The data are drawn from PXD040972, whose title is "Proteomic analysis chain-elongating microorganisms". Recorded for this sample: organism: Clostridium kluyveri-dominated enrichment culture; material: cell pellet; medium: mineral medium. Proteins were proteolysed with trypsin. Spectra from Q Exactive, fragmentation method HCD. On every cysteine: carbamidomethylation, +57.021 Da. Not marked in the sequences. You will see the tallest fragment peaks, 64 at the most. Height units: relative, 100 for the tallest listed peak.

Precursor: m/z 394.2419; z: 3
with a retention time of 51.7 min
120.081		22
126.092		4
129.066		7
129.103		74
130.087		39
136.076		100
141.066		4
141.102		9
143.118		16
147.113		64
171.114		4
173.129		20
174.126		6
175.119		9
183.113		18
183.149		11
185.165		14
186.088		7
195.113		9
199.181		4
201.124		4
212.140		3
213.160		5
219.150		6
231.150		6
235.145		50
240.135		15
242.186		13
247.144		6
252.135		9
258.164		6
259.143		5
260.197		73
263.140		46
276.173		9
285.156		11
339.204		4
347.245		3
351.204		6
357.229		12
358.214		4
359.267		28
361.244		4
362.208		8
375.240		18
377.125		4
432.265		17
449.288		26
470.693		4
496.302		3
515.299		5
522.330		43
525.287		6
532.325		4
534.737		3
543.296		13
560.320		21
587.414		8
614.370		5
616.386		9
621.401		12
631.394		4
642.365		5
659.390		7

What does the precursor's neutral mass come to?
1179.704 Da, obtained as 3 × (m/z − 1.00728).

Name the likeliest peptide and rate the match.
KFVGQVYVLK - very strong, 99%

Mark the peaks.
y(1)+: 147.113
y(2)+: 260.197
y(3)+: 359.267
y(4)+: 522.330
y(5)+: 621.401
b(2)+: 276.173
b(3)+: 375.240
b(4)+: 432.265
b(5)+: 560.320
b(6)+: 659.390
y(1)-H2O+: 129.103
y(1)-NH3+: 130.087
y(2)-H2O+: 242.186
b(2)-H2O+: 258.164
b(2)-NH3+: 259.143
b(3)-H2O+: 357.229
b(3)-NH3+: 358.214
b(5)-NH3+: 543.296
b(6)-NH3+: 642.365
a(3)+: 347.245
a(5)+: 532.325
a(6)+: 631.394
int. VL-CO: 185.165
int. GQ: 186.088
int. VL: 213.160
int. FV-CO: 219.150
int. VY-CO: 235.145
int. FV: 247.144
int. VY: 263.140
int. VGQ: 285.156
int. VYV: 362.208
imm F: 120.081
imm Y: 136.076

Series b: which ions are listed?
b2, b3, b4, b5 and b6.

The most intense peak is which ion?
It is imm Y at m/z 136.076: the immonium ion of tyrosine.

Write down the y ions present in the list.
y1, y2, y3, y4 and y5.

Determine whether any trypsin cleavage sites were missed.
1, namely after K1.